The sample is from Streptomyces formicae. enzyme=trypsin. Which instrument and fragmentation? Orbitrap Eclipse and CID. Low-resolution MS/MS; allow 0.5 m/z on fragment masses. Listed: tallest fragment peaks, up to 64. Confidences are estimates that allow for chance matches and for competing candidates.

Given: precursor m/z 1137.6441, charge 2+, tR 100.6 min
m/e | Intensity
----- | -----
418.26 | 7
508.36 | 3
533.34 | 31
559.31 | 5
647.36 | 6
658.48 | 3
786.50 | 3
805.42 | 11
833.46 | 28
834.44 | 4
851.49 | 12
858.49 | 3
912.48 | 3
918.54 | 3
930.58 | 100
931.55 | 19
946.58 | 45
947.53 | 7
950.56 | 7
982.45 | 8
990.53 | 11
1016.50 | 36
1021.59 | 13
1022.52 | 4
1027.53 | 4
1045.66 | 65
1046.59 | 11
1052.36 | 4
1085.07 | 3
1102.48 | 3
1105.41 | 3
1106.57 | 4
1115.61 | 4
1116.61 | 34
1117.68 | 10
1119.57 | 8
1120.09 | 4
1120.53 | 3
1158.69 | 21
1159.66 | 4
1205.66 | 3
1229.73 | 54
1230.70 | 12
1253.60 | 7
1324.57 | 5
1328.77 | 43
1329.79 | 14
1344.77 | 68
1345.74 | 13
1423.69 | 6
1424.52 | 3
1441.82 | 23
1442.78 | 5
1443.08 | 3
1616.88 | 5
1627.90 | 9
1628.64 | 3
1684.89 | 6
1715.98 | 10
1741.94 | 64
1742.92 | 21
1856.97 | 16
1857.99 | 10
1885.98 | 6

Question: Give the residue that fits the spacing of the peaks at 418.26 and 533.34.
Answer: The separation is 115.08, consistent with aspartate (D) at residue mass 115.03.

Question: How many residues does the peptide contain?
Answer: The peptide has 19 residues.

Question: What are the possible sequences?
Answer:
- (tmtpro)-LDGGWIVLADGSQVGILTR (confidence 99%)

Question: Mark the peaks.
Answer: b1 at 418.26; b2 at 533.34; y5 at 559.31; b4 at 647.36; y6 at 658.48; y7 at 786.50; a5 at 805.42; b5 at 833.46; b5 isotope at 834.44; y9-H2O at 912.48; a6 at 918.54; y9 at 930.58; y9 isotope at 931.55; b6 at 946.58; b6 isotope at 947.53; b7 or y10 at 1045.66; y11 at 1116.61; y11 isotope at 1117.68; b8 at 1158.69; b8 isotope at 1159.66; y12 at 1229.73; y12 isotope at 1230.70; y13 at 1328.77; y13 isotope at 1329.79; b10 at 1344.77; b10 isotope at 1345.74; y14 at 1441.82; y14 isotope at 1442.78; b13 at 1616.88; y15 at 1627.90; y16 at 1684.89; b14 at 1715.98; y17 at 1741.94; y17 isotope at 1742.92; y18 at 1856.97; y18 isotope at 1857.99; b16 at 1885.98

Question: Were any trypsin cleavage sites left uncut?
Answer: Missed sites: 0.

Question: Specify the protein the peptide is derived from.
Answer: Serine/threonine protein kinase (KY5_1661, A0A291Q4Q8), residues 184 to 202.